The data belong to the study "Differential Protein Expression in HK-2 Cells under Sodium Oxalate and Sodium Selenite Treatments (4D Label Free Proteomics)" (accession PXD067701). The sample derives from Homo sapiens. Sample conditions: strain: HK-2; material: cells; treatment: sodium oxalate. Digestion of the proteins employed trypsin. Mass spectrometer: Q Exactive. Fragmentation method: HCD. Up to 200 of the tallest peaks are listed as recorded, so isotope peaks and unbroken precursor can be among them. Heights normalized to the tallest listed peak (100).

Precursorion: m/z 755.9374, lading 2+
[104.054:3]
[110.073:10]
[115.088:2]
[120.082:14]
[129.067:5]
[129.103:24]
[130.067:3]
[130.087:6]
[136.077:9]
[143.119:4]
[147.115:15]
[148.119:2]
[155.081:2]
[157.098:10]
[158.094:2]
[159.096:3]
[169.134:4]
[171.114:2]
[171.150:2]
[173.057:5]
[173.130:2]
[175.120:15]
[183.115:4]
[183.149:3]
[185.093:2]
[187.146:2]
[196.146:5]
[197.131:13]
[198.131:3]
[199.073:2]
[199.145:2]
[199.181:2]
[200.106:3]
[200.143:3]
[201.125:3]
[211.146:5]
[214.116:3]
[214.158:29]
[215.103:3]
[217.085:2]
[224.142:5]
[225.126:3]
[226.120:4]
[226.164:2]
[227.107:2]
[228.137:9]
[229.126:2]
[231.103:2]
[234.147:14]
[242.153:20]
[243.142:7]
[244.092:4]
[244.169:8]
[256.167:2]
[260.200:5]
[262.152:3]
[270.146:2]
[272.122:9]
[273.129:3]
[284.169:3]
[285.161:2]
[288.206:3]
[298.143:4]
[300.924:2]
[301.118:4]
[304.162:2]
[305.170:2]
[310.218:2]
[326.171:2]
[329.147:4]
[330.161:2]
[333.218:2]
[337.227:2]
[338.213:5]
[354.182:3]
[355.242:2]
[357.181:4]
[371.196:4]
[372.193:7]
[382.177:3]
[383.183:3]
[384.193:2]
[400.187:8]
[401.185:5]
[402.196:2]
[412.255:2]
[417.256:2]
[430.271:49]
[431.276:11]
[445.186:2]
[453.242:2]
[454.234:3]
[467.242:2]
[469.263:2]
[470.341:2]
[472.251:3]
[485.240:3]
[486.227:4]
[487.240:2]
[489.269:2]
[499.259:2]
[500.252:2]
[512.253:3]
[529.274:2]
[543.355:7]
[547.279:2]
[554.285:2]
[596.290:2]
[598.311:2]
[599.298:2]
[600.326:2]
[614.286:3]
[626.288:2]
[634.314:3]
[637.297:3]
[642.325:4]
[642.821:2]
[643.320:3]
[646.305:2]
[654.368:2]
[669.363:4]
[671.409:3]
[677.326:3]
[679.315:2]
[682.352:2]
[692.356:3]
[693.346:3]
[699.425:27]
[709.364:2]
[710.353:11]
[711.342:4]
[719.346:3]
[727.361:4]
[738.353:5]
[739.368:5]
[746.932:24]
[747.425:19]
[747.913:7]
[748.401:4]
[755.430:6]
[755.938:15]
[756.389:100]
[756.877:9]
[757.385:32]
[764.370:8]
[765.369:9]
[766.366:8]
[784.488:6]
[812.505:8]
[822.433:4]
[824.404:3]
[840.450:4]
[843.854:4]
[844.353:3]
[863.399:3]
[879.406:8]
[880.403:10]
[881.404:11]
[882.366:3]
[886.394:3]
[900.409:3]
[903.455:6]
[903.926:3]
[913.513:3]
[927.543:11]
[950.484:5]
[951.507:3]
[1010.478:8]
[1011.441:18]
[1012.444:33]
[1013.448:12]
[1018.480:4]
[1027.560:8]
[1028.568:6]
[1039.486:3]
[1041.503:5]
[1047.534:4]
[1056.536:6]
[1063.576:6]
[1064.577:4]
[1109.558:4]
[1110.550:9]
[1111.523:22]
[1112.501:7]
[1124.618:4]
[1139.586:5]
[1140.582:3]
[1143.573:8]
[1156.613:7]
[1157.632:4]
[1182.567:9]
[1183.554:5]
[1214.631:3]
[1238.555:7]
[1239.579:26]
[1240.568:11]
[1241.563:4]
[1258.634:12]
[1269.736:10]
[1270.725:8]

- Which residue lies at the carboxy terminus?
  Lysine, symbol K.

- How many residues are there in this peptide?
  The peptide has 13 residues.

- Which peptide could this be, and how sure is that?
  #1 QILENELQIPVSK (confidence 99%)

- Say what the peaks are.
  {"430.271": "y4", "214.158": "a2", "129.103": "y1-H2O", "746.932": "precursor-H2O(2+)", "242.153": "b2", "147.115": "y1", "234.147": "y2", "431.276": "y4 M+1", "1027.560": "y9", "543.355": "y5", "1156.613": "y10", "1063.576": "b9-H2O", "1028.568": "y9 M+1", "784.488": "y7", "130.087": "y1-NH3", "1139.586": "y10-NH3", "950.484": "b8-H2O", "224.142": "b2-H2O", "338.213": "b3-NH3", "371.196": "ELQ internal", "727.361": "b6", "840.450": "b7", "1064.577": "b9-H2O M+1", "822.433": "b7-H2O", "357.181": "LEN internal", "671.409": "y6", "225.126": "b2-NH3", "1140.582": "y10-NH3 M+1", "485.240": "NELQ internal", "412.255": "y4-H2O", "355.242": "b3", "709.364": "b6-H2O", "333.218": "y3", "337.227": "b3-H2O", "598.311": "b5", "148.119": "y1 M+1"}

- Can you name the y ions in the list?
  y1, y2, y3, y4, y5, y6, y7, y9 and y10.